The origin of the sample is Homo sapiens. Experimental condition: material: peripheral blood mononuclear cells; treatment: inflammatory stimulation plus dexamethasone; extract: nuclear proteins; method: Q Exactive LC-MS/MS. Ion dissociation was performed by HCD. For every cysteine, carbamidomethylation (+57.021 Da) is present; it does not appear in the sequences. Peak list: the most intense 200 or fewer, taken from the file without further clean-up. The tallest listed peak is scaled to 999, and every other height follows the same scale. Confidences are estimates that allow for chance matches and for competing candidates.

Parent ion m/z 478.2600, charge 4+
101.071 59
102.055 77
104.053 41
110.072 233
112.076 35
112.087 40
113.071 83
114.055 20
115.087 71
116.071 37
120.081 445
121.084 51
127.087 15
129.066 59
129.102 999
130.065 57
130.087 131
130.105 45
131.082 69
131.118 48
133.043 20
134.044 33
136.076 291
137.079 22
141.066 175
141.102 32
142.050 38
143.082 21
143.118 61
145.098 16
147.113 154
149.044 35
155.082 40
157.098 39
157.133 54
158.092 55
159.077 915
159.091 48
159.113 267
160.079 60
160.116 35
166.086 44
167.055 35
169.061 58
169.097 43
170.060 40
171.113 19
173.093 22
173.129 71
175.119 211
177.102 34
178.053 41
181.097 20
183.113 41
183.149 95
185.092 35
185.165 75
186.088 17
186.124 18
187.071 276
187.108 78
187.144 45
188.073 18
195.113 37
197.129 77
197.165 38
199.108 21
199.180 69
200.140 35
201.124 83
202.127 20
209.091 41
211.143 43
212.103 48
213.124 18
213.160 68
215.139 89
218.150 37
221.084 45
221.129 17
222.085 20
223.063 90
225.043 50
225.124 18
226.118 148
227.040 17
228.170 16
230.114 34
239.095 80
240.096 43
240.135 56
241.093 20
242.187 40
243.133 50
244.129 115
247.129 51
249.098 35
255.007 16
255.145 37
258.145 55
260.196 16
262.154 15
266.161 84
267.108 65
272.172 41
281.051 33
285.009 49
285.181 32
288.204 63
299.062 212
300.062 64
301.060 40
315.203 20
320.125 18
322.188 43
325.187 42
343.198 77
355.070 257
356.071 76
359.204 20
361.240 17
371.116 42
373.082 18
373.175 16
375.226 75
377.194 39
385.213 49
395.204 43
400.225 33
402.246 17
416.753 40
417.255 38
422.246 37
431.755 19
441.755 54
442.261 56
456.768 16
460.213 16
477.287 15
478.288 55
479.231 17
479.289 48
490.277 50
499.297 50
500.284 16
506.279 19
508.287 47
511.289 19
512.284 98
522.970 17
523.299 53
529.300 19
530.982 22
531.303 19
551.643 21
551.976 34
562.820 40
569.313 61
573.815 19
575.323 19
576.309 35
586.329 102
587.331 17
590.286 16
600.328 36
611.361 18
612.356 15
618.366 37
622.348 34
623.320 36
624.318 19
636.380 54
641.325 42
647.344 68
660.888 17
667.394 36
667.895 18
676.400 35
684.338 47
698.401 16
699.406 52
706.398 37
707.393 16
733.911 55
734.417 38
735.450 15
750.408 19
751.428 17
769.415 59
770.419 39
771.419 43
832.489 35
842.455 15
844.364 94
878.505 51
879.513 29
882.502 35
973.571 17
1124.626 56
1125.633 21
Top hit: DAASVDKVLELKEHKLD
Reliability: 99%
Molecular formula: C83H140N22O29
Theoretical neutral mass: 1909.0157 Da
Bonds covered: 14 of 16
Source protein: Heterogeneous nuclear ribonucleoprotein D-like (HNRNPDL, O14979)
Taxon: Homo sapiens
Observed mass: 1909.011 Da
Peaks accounted for: 102.055 is immonium E | 110.072 is immonium H | 134.044 is y1 | 159.077 is a2 | 160.079 is a2 isotope | 169.061 is b2-H2O | 187.071 is b2 | 188.073 is b2 isotope | 230.114 is a3 | 240.135 is int. ASV-H2O | 247.129 is y2 | 258.145 is int. ASV | 343.198 is int. VDK | 375.226 is y3 | 377.194 is int. KEH-H2O | 385.213 is y6^2 | 395.204 is int. KEH | 441.755 is y7^2 | 442.261 is y7^2 isotope | 506.279 is y8^2 | 508.287 is int. LKEH | 512.284 is y4 | 523.299 is int. KEHK | 551.643 is y14^3 | 551.976 is y14^3 isotope | 562.820 is y9^2 | 575.323 is y15^3 | 612.356 is y10^2 | 623.320 is y5-H2O | 624.318 is y5-H2O isotope | 641.325 is y5 | 667.394 is y11-H2O^2 | 667.895 is y11-H2O^2 isotope | 676.400 is y11^2 | 733.911 is y12^2 | 734.417 is y12^2 isotope | 769.415 is y6 | 770.419 is y6 isotope | 882.502 is y7 | 1124.626 is y9 | 1125.633 is y9 isotope